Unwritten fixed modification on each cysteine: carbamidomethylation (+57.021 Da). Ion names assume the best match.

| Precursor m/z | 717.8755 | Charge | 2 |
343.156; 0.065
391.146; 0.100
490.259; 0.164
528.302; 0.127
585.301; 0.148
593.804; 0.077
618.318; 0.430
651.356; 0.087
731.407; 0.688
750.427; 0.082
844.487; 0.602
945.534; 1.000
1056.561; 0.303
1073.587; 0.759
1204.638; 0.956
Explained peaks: [(490.259, "y(4)"), (618.318, "y(5)"), (731.407, "y(6)"), (844.487, "y(7)"), (945.534, "y(8)"), (1073.587, "y(9)"), (1204.638, "y(10)"), (1056.561, "y(9)-NH3"), (528.302, "y(9)-H2O^2"), (391.146, "int(MMQ)")]
Candidates, best first:
  VMMQTLLQSDLR [99%]
Molecular formula: C60H107N17O19S2
Theoretical neutral mass: 1433.7371 Da
Error: -0.4 ppm
Intensity explained: 92%
Bond coverage: 7 of 11
Source protein: ATP-dependent protease La (LON) domain protein (LCP1, Q9FXH3)
Residues: 98-109
Species: Arabidopsis thaliana
Neutral mass: 1433.736 Da

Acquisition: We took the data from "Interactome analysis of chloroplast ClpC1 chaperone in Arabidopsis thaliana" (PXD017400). Biological source: Arabidopsis thaliana. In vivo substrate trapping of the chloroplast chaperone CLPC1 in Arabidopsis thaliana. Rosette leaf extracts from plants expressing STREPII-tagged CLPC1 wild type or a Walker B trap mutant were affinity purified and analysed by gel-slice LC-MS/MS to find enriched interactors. The digest was prepared with trypsin. The instrument in this experiment was Q Exactive.